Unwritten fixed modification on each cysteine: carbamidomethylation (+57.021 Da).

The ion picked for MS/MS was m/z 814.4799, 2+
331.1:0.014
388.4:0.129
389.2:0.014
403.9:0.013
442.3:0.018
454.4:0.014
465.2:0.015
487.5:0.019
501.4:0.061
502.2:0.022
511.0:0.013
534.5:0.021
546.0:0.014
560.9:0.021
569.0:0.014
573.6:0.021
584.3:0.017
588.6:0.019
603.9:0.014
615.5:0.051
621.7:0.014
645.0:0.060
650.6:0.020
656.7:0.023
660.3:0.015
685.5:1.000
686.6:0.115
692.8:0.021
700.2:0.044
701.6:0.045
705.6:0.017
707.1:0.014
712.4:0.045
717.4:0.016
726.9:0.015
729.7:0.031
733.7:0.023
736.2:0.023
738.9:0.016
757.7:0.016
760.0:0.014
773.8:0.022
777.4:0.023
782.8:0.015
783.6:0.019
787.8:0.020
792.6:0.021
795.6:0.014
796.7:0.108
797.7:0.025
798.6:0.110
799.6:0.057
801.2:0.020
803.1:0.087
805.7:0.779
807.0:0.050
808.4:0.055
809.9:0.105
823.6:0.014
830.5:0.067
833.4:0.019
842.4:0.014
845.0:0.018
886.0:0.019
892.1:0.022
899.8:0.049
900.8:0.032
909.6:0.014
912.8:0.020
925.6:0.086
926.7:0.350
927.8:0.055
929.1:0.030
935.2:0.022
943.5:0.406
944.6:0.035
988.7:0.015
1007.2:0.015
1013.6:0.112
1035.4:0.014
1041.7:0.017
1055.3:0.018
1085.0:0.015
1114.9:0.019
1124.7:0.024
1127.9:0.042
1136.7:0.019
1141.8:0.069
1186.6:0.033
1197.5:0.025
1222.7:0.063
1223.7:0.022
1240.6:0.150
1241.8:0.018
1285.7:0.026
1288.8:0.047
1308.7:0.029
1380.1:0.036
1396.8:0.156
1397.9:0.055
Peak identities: y(4) at 388.4, y(5) at 501.4, y(7) at 685.5, y(8) at 798.6, y(9) at 899.8, y(10) at 1013.6, y(11) at 1141.8, y(12) at 1288.8, y(12)++ at 645.0, b(5) at 615.5, b(6) at 729.7, b(7) at 830.5, b(8) at 943.5, b(10) at 1127.9, b(11) at 1240.6, b(13) at 1396.8, y(11)-NH3 at 1124.7, b(6)-NH3 at 712.4, b(8)-H2O at 925.6, b(8)-NH3 at 926.7, b(11)-H2O at 1222.7, prec-H2O++ at 805.7, y(4) 13C at 389.2, y(5) 13C at 502.2, y(7) 13C at 686.6, y(8) 13C at 799.6, y(9) 13C at 900.8, b(8)-NH3 13C at 927.8, b(8) 13C at 944.6, b(11) 13C at 1241.8, b(13) 13C at 1397.9
Assignment: LLIFQNTLPSLGVGR 99%
Mods: none | Molecular formula: C75H126N20O20 | Calculated monoisotopic mass: 1626.9457 Da | Intensity explained: 72% | Bonds covered: 9 of 14 | Stretches of unproven order: P9-S10, G12-V13, G14-R15

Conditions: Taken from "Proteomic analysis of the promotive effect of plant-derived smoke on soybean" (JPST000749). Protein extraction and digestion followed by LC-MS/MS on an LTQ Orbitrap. Conditions of this sample: organism: Glycine max (soybean). The digest was prepared with trypsin. The spectra were recorded on LTQ Orbitrap. Fragment tolerance: 0.5 m/z.